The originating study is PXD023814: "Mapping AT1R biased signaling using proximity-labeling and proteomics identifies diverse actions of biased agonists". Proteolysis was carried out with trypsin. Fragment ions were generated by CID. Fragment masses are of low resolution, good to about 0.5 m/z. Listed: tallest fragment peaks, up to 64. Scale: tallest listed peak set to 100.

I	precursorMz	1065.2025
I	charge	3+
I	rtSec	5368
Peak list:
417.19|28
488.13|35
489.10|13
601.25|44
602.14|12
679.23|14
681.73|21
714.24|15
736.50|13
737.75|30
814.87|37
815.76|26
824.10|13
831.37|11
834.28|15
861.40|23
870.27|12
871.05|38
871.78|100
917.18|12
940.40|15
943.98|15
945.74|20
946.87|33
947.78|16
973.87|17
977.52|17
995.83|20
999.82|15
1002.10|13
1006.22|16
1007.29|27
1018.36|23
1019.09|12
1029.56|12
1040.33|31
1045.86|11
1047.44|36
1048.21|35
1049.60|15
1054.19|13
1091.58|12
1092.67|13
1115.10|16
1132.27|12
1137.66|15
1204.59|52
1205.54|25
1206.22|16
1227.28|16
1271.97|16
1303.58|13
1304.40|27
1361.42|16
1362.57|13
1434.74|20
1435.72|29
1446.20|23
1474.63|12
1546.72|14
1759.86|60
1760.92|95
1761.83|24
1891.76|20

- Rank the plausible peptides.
  1) [TMT6plex]-FDLDGDNPEEIATIMVNNDFILAIER	confident

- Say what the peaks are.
  417.19 is y_3, 488.13 is y_4, 489.10 is y_4 isotope, 601.25 is y_5, 602.14 is y_5 isotope, 714.24 is y_6, 737.75 is b_11++, 814.87 is b_13-H2O++, 824.10 is b_13++, 861.40 is y_7, 917.18 is y_16++, 945.74 is b_15++, 995.83 is b_16++, 1045.86 is y_18++, 1204.59 is y_10, 1205.54 is y_10 isotope, 1303.58 is y_11, 1361.42 is b_10, 1362.57 is b_10 isotope, 1434.74 is y_12, 1446.20 is b_24++, 1474.63 is b_11, 1759.86 is b_14